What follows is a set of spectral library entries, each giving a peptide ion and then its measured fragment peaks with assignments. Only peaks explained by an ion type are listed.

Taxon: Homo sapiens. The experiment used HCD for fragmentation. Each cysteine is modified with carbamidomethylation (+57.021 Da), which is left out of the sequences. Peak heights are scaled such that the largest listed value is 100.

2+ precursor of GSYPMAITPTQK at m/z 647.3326
101.072  5% "immonium Q" | 104.053  3% "immonium M"
129.103  39% "y1-H2O+" | 130.087  5% "y1-NH3+"
136.076  100% "immonium Y" | 147.113  9% "y1+"
171.113  4% "TP-CO internal" | 199.108  2% "TP internal"
201.106  27% "PM-CO internal" | 229.101  22% "PM internal"
233.129  3% "YP-CO internal" | 257.161  2% "y2-H2O+"
258.145  5% "y2-NH3+" | 261.124  2% "YP internal"
290.114  17% "b3-H2O+" | 309.158  3% "PTQ-H2O internal"
327.165  3% "PTQ internal" | 348.155  12% "SYP internal"
376.219  4% "y3+" | 413.220  5% "PMAI internal"
455.259  5% "y4-H2O+" | 473.272  38% "y4+"
484.765  4% "y9-H2O++" | 493.771  67% "y9++"
514.270  4% "PMAIT internal" | 556.307  2% "y5-H2O+"
574.321  31% "y5+" | 575.308  10% "y10++"
687.406  20% "y6+" | 758.442  49% "y7+"
889.483  23% "y8+" | 986.536  40% "y9+"
Probability correct: 99%

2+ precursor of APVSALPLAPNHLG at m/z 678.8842
110.072  5% "immonium H" | 141.102  12% "a2+"
169.097  23% "b2+" | 169.134  13% "PV-CO internal"
187.108  12% "VS internal" | 197.129  8% "PV internal"
266.149  5% "PVS-H2O internal" | 268.166  7% "b3+"
272.160  4% "SAL internal" | 282.180  2% "ALP internal"
284.161  9% "PVS internal" | 326.181  9% "y3+"
337.187  10% "b4-H2O+" | 349.161  5% "PNH internal"
355.197  18% "b4+" | 398.238  7% "a5+"
408.225  16% "b5-H2O+" | 426.235  19% "b5+"
462.247  10% "PNHL internal" | 468.283  13% "PVSAL internal"
511.324  19% "a6+" | 520.249  6% "y5-NH3+"
521.309  7% "b6-H2O+" | 537.278  42% "y5+"
539.321  21% "b6+" | 584.824  5% "b12++"
608.317  20% "y6+" | 630.336  13% "PLAPNH internal"
749.451  2% "b8+" | 801.424  5% "y8-NH3+"
818.455  100% "y8+" | 820.482  7% "b9+"
931.534  22% "y9+" | 1002.577  7% "y10+"
1089.606  28% "y11+" | 1188.675  8% "y12+"
Probability correct: 99%

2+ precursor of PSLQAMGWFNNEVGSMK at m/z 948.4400
120.081  4% "immonium F" | 129.102  6% "y1-H2O+"
147.113  11% "y1+" | 157.097  7% "a2+"
159.091  7% "immonium W" | 167.081  23% "b2-H2O+"
185.091  26% "b2+" | 200.102  4% "QA internal"
201.123  12% "SL internal" | 229.118  3% "EV internal"
242.150  14% "LQ internal" | 278.152  6% "y2+"
280.164  26% "b3-H2O+" | 298.176  20% "b3+"
313.186  15% "LQA internal" | 329.182  3% "SLQ internal"
331.142  3% "QAM internal" | 365.184  6% "y3+"
400.216  4% "SLQA internal" | 404.193  5% "y4-H2O+"
408.223  5% "b4-H2O+" | 422.204  43% "y4+"
426.232  42% "b4+" | 469.278  7% "a5+"
479.263  13% "b5-H2O+" | 497.272  34% "b5+"
521.273  24% "y5+" | 628.311  17% "b6+"
650.311  12% "y6+" | 764.358  15% "y7+"
790.855  4% "y14-H2O++" | 799.854  4% "y14++"
843.415  4% "a8+" | 871.403  4% "b8+"
878.396  27% "y8+" | 939.918  4% "prec-NH3++"
1025.464  60% "y9+" | 1211.542  27% "y10+"
1268.565  100% "y11+" | 1399.606  56% "y12+"
1470.657  47% "y13+" | 1581.668  11% "y14-NH3+"
1598.702  11% "y14+"
Probability correct: 99%

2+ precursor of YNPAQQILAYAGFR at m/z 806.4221
120.081  4% "immonium F" | 136.076  42% "immonium Y"
141.103  5% "PA-CO internal" | 169.098  9% "PA internal"
175.120  7% "y1+" | 278.115  41% "b2+"
283.141  7% "NPA internal" | 297.158  41% "PAQ internal"
375.171  6% "b3+" | 379.210  11% "y3+"
425.217  29% "PAQQ internal" | 450.246  25% "y4+"
538.300  22% "PAQQI internal" | 613.312  43% "y5+"
659.351  9% "y12-NH3++" | 667.866  83% "y12++"
668.369  100% "y12++ isotope" | 684.351  53% "y6+"
797.435  81% "y7+" | 910.515  47% "y8+"
1038.575  52% "y9+" | 1166.635  27% "y10+"
1167.639  28% "y10+ isotope"
Probability correct: 99%

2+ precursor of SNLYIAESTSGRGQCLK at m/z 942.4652
129.103  15% "y1-H2O+" | 136.076  12% "immonium Y"
147.113  15% "y1+" | 185.056  4% "b2-NH3+"
202.083  92% "b2+" | 249.161  8% "LY-CO internal"
277.156  8% "LY internal" | 287.173  9% "a3+"
315.167  100% "b3+" | 420.229  8% "y3+"
450.237  14% "a4+" | 478.231  42% "b4+"
591.313  10% "b5+" | 647.316  11% "y12++"
662.345  3% "b6+" | 703.858  15% "y13++"
785.388  18% "y14++" | 841.926  11% "y15++"
905.460  11% "y8+" | 933.460  4% "prec-H2O++"
933.960  19% "prec-NH3++" | 1006.508  11% "y9+"
1076.511  4% "y10-NH3+" | 1093.544  29% "y10+"
1222.583  29% "y11+" | 1276.605  3% "y12-NH3+"
1279.615  3% "b12+" | 1293.623  65% "y12+"
1389.670  4% "y13-NH3+" | 1406.708  29% "y13+"
1464.698  4% "b14+" | 1569.764  14% "y14+"
Probability correct: 99%